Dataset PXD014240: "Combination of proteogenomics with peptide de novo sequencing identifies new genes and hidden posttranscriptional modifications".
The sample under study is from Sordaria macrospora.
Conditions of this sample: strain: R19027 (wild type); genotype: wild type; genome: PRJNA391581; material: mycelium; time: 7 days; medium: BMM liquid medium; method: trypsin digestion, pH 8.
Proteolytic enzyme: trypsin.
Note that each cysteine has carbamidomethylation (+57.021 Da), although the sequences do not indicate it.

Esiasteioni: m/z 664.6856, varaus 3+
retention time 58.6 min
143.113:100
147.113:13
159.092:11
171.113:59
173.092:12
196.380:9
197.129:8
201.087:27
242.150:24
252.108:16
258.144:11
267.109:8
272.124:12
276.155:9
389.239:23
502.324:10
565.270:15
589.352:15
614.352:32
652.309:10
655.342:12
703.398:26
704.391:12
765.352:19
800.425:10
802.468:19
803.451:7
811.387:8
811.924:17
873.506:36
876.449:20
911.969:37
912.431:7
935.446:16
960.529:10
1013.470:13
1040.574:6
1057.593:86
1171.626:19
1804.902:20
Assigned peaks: y1+ 147.113; y2+ 276.155; y3+ 389.239; y4+ 502.324; y5+ 589.352; y6+ 703.398; y7+ 802.468; y8+ 873.506; y9+ 960.529; y10+ 1057.593; y11+ 1171.626; b2+ 171.113; b3+ 242.150; b9+ 935.446; y2-H2O+ 258.144; y10-NH3+ 1040.574; y17-NH3+ 1804.902; int(AE-CO) 173.092; int(AE) 201.087; int(HN) 252.108; int(EH) 267.109; int(AEA) 272.124
Interpretation: GLAEALEHNPSAVNSILEK - 99%
Theoretical neutral mass: 1991.0324 Da | Mass error: +1.3 ppm | Matched intensity: 58% | Backbone bonds with an ion: 13 of 18 | From protein: eIF-2-alpha kinase activator GCN1 (SMACR_07644, A0A8S8ZWV6) | Residues: 1175-1193 | Species: Sordaria macrospora | Precursor neutral mass: 1991.035 Da | Order taken from the database: G1-L2, E4-H8